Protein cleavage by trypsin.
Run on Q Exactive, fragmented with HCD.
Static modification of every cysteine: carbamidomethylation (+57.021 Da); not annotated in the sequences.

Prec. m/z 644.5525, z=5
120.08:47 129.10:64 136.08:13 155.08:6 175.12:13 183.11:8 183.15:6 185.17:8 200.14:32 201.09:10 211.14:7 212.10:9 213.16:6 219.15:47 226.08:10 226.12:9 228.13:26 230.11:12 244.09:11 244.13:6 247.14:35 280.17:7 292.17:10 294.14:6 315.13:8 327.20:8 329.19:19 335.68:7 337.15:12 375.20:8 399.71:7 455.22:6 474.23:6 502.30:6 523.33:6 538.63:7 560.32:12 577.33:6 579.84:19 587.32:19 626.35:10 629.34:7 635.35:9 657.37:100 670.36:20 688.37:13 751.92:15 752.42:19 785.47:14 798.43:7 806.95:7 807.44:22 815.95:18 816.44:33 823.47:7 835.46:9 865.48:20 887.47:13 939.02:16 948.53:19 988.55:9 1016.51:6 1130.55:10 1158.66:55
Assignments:
y1: 175.12
y5: 560.32
y6: 657.37
y6²⁺: 329.19
y7: 785.47
y8: 948.53
y10: 1158.66
y10²⁺: 579.84
y13²⁺: 751.92
y14²⁺: 815.95
y15²⁺: 865.48
y16²⁺: 939.02
y16³⁺: 626.35
y17²⁺: 988.55
b5: 587.32
b6: 688.37
b7: 816.44
b8: 887.47
b9: 1016.51
b10: 1130.55
y14-H2O²⁺: 806.95
y14-NH3²⁺: 807.44
b5-CH4SO: 523.33
b6-H2O: 670.36
b6-H2O²⁺: 335.68
b7-H2O²⁺: 399.71
b8-CH4SO: 823.47
int. PG: 155.08
int. PI-CO: 183.15
int. IV-CO: 185.17
int. NI-CO: 200.14
int. AE: 201.09
int. PI: 211.14
int. TQ-H2O: 212.10
int. IV: 213.16
int. VF-CO: 219.15
int. EN-H2O: 226.08
int. NI: 228.13
int. TQ: 230.11
int. EN: 244.09
int. DK: 244.13
int. VF: 247.14
int. YK: 292.17
int. AEN: 315.13
int. NIV: 327.20
int. FVQ: 375.20
int. KPIY: 502.30
F immonium: 120.08
Y immonium: 136.08
y13²⁺ isotope: 752.42
Hits:
1) KPM(+15.99)TITQAENIVFVQTDKPIYKPGQTVR [99%]
Modified residues: oxidation on M3
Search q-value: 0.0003
Precursor neutral mass: 3217.726 Da
Order not shown by the fragments: K1-I5, T16-K18, P19-I20, G24-V27